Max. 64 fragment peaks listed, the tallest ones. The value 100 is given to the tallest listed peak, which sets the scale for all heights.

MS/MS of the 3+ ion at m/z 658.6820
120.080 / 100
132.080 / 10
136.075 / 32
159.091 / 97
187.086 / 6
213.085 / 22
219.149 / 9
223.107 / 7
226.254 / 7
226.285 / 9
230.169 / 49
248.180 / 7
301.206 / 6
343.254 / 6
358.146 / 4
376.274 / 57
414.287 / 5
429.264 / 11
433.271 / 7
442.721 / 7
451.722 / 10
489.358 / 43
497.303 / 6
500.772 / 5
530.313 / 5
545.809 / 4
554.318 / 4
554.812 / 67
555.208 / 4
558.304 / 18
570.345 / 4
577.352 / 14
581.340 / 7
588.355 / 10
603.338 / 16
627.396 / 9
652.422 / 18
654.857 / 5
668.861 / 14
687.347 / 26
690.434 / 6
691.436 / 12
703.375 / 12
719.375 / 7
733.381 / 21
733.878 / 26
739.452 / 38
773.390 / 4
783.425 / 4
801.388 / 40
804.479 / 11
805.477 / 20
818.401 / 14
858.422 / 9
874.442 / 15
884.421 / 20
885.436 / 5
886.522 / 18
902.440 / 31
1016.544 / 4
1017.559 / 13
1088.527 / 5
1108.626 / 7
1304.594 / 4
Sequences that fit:
  (tmt)-AQEENTWFSYLK(tmt) (almost certain)
Modified residues: a TMT 6/10/11-plex tag on the N-terminus and a TMT 6/10/11-plex tag on K12 | Matched intensity: 58% | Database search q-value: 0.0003 | Organism: Homo sapiens | Order not fixed by the main ion series: none
Labelled peaks: immonium F 120.080 | immonium Y 136.075 | immonium W 159.091 | intact tag 230.169 | b1+ 301.206 | y1+ 376.274 | b2+ 429.264 | y2+ 489.358 | a3+ 530.313 | b3+ 558.304 | y3+ 652.422 | b4+ 687.347 | y4+ 739.452 | y10++ 773.390 | b5+ 801.388 | a6+ 874.442 | b6-H2O+ 884.421 | y5+ 886.522 | b6+ 902.440 | b7+ 1088.527 | b9-H2O+ 1304.594

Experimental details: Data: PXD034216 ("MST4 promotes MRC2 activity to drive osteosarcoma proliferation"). Species sampled: Homo sapiens. Experimental condition: strain: SaOS-2; material: osteosarcoma cells; tmt mix: MST4 overexpression and empty vector control, three replicates each. The peptides result from digestion with trypsin. For these measurements the instrument was Orbitrap Fusion and fragmentation was done by HCD.